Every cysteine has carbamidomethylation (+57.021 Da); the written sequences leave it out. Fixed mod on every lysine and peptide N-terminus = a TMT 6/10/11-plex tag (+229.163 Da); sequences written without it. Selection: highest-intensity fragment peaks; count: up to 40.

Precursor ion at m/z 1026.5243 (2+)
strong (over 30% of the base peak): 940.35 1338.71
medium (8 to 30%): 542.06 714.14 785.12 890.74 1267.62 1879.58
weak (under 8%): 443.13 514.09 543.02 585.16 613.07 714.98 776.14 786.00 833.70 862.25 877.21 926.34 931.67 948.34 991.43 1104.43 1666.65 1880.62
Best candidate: SGLNIYNLYAPCAGGVPG
Assignment confidence: 0.90
Lower-ranked matches: none in contention
Modifications: only the fixed ones
Molecular formula: C89[13C]4H143N22[15N]O27S
Monoisotopic mass: 2051.0349 Da
Share of listed intensity explained: 46%
Bond coverage: 6 of 17
Protein's organism: Mus musculus
Measured neutral mass: 2051.034 Da
Specificity: one end was not made by the enzyme
Order not shown by the fragments: S1-Y6, A10-A13, G14-V16, P17-G18
Labelled peaks: 714.14 (y(8) or b(5)) | 785.12 (y(9)) | 786.00 (y(9) isotope) | 877.21 (b(6)) | 948.34 (y(10)) | 991.43 (b(7)) | 1104.43 (b(8)) | 1267.62 (b(9)) | 1338.71 (b(10) or y(13)) | 1666.65 (b(13)) | 1879.58 (b(16)) | 1880.62 (b(16) isotope)

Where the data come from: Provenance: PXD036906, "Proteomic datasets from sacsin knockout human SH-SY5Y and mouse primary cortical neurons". The analysed material came from Mus musculus. Digestion of the proteins employed trypsin. Peptide fragmentation: CID. Low-resolution MS/MS; allow 0.5 m/z on fragment masses.